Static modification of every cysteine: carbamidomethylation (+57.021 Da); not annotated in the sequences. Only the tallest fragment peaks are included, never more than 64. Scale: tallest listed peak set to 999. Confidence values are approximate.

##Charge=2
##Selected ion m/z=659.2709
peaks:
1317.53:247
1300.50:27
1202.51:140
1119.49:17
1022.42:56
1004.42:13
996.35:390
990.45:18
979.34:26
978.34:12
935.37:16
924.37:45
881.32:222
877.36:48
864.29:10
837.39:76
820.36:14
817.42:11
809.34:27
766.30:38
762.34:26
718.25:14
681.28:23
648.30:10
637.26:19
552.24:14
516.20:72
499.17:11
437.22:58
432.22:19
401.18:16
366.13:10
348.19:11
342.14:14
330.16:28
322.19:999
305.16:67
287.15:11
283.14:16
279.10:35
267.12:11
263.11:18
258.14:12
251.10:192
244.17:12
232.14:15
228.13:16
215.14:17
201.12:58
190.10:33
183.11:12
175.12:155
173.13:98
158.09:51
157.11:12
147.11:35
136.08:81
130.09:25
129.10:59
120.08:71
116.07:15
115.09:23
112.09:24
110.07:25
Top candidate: DYSDREDDFR
Estimated confidence: 99%
Modified residues: none
Molecular formula: C54H76N16O23
Calculated monoisotopic mass: 1316.5269 Da
Error: +0.2 ppm
Bond coverage: 9 of 9
Order not shown by the fragments: none
Fragment ions: 322.19 y2, 996.35 b8, 1317.53 parent, 881.32 b7, 251.10 a2, 175.12 y1, 1202.51 y9, 136.08 imm. Y, 837.39 y6, 516.20 DRED internal, 120.08 imm. F, 305.16 y2-NH3, 437.22 y3, 1022.42 y8-NH3, 158.09 y1-NH3, 766.30 b6, 279.10 b2, 112.09 imm. R-NH3, 681.28 y5, 637.26 b5, 401.18 DRE internal, 820.36 y6-NH3, 552.24 y4, 978.34 b8-H2O, 157.11 y1-H2O, 366.13 b3

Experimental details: Species listed for the study: Spodoptera frugiperda and Trichoplusia ni. Experimental condition: strain: Sf21; material: cells; extract: tryptic peptides, high pH reversed-phase prefractionated; method: MaxQuant Andromeda peak list, HCD FTMS. The peptides come from proteins digested with trypsin. Multiply charged fragments may be listed at their singly charged m/z, since the data were charge-deconvoluted.